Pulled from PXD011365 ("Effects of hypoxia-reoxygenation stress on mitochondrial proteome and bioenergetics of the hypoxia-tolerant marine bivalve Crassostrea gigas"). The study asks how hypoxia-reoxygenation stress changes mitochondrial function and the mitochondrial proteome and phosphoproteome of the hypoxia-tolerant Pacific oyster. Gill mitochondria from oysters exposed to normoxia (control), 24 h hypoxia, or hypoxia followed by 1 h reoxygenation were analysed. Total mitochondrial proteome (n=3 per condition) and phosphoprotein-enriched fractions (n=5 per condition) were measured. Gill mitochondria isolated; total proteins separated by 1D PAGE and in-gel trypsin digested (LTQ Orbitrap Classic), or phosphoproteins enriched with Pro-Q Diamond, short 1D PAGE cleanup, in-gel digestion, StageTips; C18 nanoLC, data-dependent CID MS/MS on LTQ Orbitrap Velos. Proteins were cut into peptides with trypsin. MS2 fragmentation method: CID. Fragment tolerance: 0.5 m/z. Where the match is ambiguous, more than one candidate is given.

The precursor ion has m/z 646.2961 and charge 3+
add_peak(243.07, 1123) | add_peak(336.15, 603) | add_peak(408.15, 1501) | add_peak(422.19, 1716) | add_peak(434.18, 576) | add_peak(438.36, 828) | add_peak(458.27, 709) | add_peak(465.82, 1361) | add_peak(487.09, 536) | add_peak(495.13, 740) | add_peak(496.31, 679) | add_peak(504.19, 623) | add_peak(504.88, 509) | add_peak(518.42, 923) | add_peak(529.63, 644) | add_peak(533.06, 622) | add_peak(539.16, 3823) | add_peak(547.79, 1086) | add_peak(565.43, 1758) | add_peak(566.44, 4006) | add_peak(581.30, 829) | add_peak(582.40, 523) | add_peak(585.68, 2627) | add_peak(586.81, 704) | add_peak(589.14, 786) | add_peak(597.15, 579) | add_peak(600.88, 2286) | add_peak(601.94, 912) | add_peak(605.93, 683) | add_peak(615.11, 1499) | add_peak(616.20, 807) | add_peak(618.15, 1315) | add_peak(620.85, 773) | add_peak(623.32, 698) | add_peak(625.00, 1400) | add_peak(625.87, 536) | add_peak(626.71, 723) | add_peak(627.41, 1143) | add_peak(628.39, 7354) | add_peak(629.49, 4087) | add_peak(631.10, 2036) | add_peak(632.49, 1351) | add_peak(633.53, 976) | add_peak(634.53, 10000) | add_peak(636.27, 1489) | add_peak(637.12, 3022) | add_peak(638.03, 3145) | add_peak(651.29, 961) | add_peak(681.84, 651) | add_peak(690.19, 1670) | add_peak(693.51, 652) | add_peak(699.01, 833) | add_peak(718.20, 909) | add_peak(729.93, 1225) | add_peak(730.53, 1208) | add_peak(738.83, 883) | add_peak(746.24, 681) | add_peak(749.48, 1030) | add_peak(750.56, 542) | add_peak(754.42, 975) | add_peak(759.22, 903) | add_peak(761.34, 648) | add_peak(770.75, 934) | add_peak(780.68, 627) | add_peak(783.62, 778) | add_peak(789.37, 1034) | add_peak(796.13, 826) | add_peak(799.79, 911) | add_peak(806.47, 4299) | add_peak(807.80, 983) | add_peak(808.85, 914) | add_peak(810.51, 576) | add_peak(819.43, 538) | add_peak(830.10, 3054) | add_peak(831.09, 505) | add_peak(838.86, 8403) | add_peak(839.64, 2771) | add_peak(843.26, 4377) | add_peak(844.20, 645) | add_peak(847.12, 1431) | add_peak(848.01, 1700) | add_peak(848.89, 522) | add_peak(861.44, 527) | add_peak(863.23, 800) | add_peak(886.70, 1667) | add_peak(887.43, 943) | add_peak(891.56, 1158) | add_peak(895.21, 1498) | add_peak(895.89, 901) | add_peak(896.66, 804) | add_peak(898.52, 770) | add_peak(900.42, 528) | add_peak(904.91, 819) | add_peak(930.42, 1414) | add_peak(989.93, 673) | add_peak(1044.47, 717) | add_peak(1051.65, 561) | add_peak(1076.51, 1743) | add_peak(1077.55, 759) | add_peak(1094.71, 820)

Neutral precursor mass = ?
1935.866 Da, from (m/z − 1.00728) × 3.

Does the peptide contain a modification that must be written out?
Yes. The peptide carries the following: oxidation on M5.

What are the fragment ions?
m/z 634.53: y5
m/z 749.48: y6
m/z 806.47: y7
m/z 504.19: y9++
m/z 547.79: y10++
m/z 848.01: y15++
m/z 243.07: b2
m/z 843.26: b7
m/z 930.42: b8
m/z 465.82: b8++
m/z 1044.47: b9
m/z 566.44: b10++
m/z 895.89: b16++
m/z 750.56: y6 iso1
m/z 844.20: b7 iso1

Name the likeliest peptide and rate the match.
{"NQPNM(ox)EISNSGDSWTIK": "very high"}

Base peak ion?
Ion: y5. m/z: 634.53. Corresponds to the last 5 residues (SWTIK), charge 1+.